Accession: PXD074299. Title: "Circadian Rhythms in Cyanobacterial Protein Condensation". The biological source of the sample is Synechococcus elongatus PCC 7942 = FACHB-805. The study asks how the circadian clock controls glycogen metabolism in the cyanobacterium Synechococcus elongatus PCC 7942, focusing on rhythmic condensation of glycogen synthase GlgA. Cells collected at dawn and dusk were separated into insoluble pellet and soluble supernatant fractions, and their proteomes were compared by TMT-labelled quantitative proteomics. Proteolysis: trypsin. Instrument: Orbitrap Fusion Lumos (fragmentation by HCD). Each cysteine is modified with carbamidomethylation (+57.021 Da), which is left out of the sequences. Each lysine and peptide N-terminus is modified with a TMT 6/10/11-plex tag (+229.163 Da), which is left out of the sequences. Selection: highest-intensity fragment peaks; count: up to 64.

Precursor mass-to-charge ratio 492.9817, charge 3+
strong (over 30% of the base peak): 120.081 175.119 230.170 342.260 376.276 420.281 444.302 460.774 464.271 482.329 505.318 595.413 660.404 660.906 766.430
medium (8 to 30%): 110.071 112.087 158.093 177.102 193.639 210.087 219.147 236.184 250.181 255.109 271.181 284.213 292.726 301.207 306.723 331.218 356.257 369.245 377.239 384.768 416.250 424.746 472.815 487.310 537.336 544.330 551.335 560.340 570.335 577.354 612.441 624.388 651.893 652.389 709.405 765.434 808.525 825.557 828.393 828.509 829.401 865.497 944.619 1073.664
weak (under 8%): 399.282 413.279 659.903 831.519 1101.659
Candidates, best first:
* RLIVGGFEK (confidence 99%)
Modifications: only the fixed ones
Elemental formula: C63[13C]8H119N15[15N]2O16
Calculated monoisotopic mass: 1475.9230 Da
Explained intensity: 44%
Cleavages seen: 8 of 8
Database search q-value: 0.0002
Source protein: Lysine--tRNA ligase (lysS, Q31KH4)
Observed mass: 1475.923 Da
Stretches of unproven order: none
Peak assignments: intact tag = 230.170; y5 = 766.430; y2 = 505.318; imm(F) = 120.081; y1 = 376.276; b3-NH3 = 595.413; b2-NH3 = 482.329; y3 = 652.389; prec-NH3+++ = 487.310; y4 = 709.405; b8++ = 551.335; b6-NH3 = 808.525; b1++ = 193.639; y6 = 865.497; y8-H2O++ = 537.336; b6 = 825.557; b3++ = 306.723; imm(R-NH3) = 112.087; b3 = 612.441; y8-H2O = 1073.664; b2++ = 250.181; b5++ = 384.768; b4++ = 356.257; b6++ = 413.279; b8 = 1101.659